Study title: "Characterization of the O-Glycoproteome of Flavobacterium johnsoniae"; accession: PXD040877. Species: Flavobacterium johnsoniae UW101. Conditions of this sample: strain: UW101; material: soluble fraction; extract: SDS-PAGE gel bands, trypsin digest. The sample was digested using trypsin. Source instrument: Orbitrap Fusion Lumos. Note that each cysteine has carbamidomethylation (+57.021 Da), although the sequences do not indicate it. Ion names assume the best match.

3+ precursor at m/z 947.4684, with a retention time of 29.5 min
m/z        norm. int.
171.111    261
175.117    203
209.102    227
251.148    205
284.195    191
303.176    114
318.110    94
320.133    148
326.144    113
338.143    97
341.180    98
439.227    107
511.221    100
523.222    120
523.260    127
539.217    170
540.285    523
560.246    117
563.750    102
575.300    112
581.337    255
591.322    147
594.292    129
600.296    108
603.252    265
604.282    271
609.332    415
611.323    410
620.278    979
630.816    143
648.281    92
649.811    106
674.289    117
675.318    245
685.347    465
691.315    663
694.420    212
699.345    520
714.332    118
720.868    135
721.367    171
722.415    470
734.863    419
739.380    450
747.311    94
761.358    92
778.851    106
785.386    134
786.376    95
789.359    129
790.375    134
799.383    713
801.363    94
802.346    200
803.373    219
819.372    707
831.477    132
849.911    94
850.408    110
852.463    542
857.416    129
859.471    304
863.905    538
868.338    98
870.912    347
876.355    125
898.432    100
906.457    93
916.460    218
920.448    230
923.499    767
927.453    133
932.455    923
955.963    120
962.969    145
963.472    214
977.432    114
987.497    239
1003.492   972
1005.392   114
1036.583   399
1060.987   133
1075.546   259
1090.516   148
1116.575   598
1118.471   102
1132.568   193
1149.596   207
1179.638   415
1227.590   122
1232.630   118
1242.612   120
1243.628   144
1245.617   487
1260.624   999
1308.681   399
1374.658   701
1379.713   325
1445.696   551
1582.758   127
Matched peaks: 175.12 y1, 303.18 y3, 604.28 y6, 675.32 y7, 803.37 y8, 916.46 y9, 987.50 y10, 1243.63 y12, 171.11 b2, 284.20 b3, 609.33 b6, 722.42 b7, 859.47 b8, 1075.55 b10, 1132.57 b11, 1260.62 b12, 630.82 b12++, 699.35 b13++, 734.86 b14++, 799.38 b15++, 870.91 b16++, 927.45 b17++, 962.97 b18++, 540.29 y6-CH4SO, 611.32 y7-CH4SO, 739.38 y8-CH4SO, 852.46 y9-CH4SO, 923.50 y10-CH4SO, 1036.58 y11-CH4SO, 1179.64 y12-CH4SO, 1308.68 y13-CH4SO, 1379.71 y14-CH4SO, 591.32 b6-H2O, 1242.61 b12-H2O, 790.38 b15-H2O++, 581.34 a6, 694.42 a7, 831.48 a8, 1232.63 a12, 320.13 int HAE-H2O, 326.14 int STH, 338.14 int HAE, 439.23 int LSTH, 963.47 b18++ isotope
Putative IDs:
#1 GILSTHLHSEGQHAEE(me)LALQAPGM(ox)GAR: tentative, 60%
#2 GILSTHLHSEGQHAEE(me)LALQAP(ox)GMGAR: doubtful, 25%
Protein: Beta-ketoacyl-[acyl-carrier-protein] synthase III (fabH, A5FNC5)
Residues: 179-205
Taxon: Flavobacterium johnsoniae
Precursor neutral mass: 2839.383 Da